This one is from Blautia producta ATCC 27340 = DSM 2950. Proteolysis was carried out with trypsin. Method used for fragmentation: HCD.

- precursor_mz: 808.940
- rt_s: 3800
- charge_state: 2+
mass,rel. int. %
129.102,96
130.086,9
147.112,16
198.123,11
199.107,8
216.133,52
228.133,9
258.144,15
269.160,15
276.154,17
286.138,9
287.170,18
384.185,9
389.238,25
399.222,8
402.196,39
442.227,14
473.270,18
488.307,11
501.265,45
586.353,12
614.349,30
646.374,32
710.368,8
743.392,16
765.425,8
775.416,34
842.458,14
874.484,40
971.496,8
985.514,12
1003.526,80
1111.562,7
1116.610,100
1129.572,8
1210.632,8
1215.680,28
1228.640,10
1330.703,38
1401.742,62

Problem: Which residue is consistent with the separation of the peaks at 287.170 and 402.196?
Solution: The spacing comes out at 115.026. That corresponds to aspartate (D), residue mass 115.027.

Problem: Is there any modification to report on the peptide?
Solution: No, nothing to report.

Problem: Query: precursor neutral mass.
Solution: The calculation (m/z − 1.00728) × 2 returns 1615.865 Da.

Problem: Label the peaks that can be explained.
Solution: y1 = 147.11; y2 = 276.15; y3 = 389.24; y4 = 488.31; y6 = 646.37; y7 = 775.42; y8 = 874.48; y9 = 1003.53; y10 = 1116.61; y11 = 1215.68; y12 = 1330.70; y13 = 1401.74; y14++ = 765.43; b2 = 216.13; b3 = 287.17; b4 = 402.20; b5 = 501.27; b6 = 614.35; b7 = 743.39; b8 = 842.46; b9 = 971.50; b11 = 1129.57; b12 = 1228.64; y1-H2O = 129.10; y1-NH3 = 130.09; y2-H2O = 258.14; y9-H2O = 985.51; b2-H2O = 198.12; b2-NH3 = 199.11; b3-H2O = 269.16; b4-H2O = 384.19; b11-H2O = 1111.56; b12-H2O = 1210.63; a5 = 473.27; a6 = 586.35; internal-ADV = 286.14; internal-ADVI = 399.22

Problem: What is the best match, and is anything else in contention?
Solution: SKADVIEVEGTVLEK
ID confidence: 0.99
Next best: none

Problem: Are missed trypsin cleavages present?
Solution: Cleavage was missed after K2, for a total of 1.

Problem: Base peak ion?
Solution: Ion y10 is the peak at m/z 1116.610: the last 10 residues (IEVEGTVLEK), charge 1+.

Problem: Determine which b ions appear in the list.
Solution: b2, b3, b4, b5, b6, b7, b8, b9, b11 and b12.

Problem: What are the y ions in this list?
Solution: y1, y2, y3, y4, y6, y7, y8, y9, y10, y11, y12, y13 and y14.